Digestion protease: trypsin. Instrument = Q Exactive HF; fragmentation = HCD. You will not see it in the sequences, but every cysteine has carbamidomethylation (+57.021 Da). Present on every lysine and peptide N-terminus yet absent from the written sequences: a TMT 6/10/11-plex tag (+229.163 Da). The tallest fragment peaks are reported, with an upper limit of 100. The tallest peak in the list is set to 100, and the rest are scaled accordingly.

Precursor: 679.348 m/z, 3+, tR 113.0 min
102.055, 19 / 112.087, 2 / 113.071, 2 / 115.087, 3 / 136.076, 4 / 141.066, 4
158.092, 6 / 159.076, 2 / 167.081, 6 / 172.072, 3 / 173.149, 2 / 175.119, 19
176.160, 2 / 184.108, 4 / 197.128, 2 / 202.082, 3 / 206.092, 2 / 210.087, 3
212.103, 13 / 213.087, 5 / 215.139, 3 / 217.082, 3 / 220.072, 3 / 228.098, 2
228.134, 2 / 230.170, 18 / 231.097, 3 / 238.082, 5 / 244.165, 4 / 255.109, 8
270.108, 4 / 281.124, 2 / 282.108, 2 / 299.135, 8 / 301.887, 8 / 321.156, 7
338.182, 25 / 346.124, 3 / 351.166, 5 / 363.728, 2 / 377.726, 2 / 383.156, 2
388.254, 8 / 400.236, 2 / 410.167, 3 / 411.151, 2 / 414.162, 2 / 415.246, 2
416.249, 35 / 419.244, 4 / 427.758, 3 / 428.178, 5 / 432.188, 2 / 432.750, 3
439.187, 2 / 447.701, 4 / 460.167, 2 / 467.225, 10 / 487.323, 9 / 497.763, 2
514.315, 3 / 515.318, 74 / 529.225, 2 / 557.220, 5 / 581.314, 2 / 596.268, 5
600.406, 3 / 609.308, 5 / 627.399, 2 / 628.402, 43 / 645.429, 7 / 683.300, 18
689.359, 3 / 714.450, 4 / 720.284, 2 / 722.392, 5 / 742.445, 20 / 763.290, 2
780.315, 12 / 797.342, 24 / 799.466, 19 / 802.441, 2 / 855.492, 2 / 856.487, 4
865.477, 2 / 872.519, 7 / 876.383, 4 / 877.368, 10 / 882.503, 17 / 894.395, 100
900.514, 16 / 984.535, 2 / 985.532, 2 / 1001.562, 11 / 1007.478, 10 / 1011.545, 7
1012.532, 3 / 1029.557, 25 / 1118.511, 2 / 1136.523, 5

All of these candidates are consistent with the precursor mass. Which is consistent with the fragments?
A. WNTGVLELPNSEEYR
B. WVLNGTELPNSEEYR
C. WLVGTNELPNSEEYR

Answer: B

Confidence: almost certain
Peak labels: imm(E) 102.06 | imm(R-NH3) 112.09 | imm(Y) 136.08 | int GT-H2O 141.07 | y1-NH3 158.09 | int GT 159.08 | int NG 172.07 | y1 175.12 | int PN-CO 184.11 | int NS 202.08 | int PN 212.10 | int TE-H2O 213.09 | int SE 217.08 | int LN 228.13 | cleaved tag 230.17 | int TE 231.10 | int PNS-H2O 281.12 | int PNS 299.14 | y2-NH3 321.16 | y2 338.18 | int SEE 346.12 | a1 388.25 | b1 416.25 | int PNSE 428.18 | y7-NH3^2 439.19 | y7^2 447.70 | int NSEE 460.17 | y3 467.23 | a2 487.32 | b2 515.32 | int PNSEE 557.22 | y4 596.27 | a3 600.41 | b3 628.40 | y5 683.30 | a4 714.45 | int PNSEEY 720.28 | b4 742.45 | y6-NH3 780.32 | y6 797.34 | b5 799.47 | a6 872.52 | y7-H2O 876.38 | y7-NH3 877.37 | b6-H2O 882.50 | y7 894.40 | b6 900.51 | a7 1001.56 | y8 1007.48 | b7-H2O 1011.55 | b7-NH3 1012.53 | b7 1029.56 | y9-H2O 1118.51 | y9 1136.52